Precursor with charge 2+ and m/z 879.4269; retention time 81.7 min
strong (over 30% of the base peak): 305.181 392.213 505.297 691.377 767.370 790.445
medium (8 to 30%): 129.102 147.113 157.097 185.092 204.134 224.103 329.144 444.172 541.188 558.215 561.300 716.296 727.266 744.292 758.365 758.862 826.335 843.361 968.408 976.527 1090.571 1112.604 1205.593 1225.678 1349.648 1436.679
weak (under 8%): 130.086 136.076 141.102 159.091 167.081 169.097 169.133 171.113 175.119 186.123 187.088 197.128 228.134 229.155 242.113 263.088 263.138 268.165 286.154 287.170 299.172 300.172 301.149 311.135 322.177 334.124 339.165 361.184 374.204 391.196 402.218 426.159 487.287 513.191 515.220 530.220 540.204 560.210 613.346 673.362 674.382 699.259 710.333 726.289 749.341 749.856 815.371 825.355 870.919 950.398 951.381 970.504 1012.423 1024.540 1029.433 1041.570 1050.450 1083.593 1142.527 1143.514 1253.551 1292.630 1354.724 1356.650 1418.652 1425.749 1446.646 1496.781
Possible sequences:
1. (pyro)-QIPSGSDNWVWLSTGK (very strong)
Modified residues: cyclisation to pyroglutamate on the N-terminus | Elemental formula: C80H116N20O25 | Precursor mass error: -1.6 ppm | Explained intensity: 73% | Backbone bonds with an ion: 14 of 15 | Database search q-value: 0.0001 | Residues the ladder does not order: Q1-I2
What each peak is:
129.102 → y1-H2O
130.086 → y1-NH3
147.113 → y1
157.097 → int. PS-CO
159.091 → Imm-W
167.081 → int. PS-H2O
185.092 → int. PS
186.123 → y2-H2O
197.128 → a2
204.134 → y2
224.103 → int. PSG-H2O
242.113 → int. PSG
286.154 → int. WV
287.170 → y3-H2O
300.172 → int. WL
305.181 → y3
322.177 → b3
329.144 → int. PSGS
374.204 → y4-H2O
391.196 → b4-H2O
392.213 → y4
444.172 → int. PSGSD
487.287 → y5-H2O
505.297 → y5
558.215 → int. PSGSDN
673.362 → y6-H2O
691.377 → y6
710.333 → y13-NH3²⁺
758.365 → y14-H2O²⁺
758.862 → y14-NH3²⁺
767.370 → y14²⁺
790.445 → y7
870.919 → p-NH3²⁺
950.398 → b9-H2O
951.381 → b9-NH3
968.408 → b9
976.527 → y8
1050.450 → b10-NH3
1090.571 → y9
1205.593 → y10
1253.551 → b11
1292.630 → y11
1349.648 → y12
1436.679 → y13

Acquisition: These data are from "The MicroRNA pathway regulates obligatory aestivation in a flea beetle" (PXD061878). Material from Psylliodes chrysocephalus was analysed. Experimental condition: material: whole body, adult females (pool of 4). Digestion of the proteins employed trypsin. The mass spectrometer used was Q Exactive, with HCD as the fragmentation method.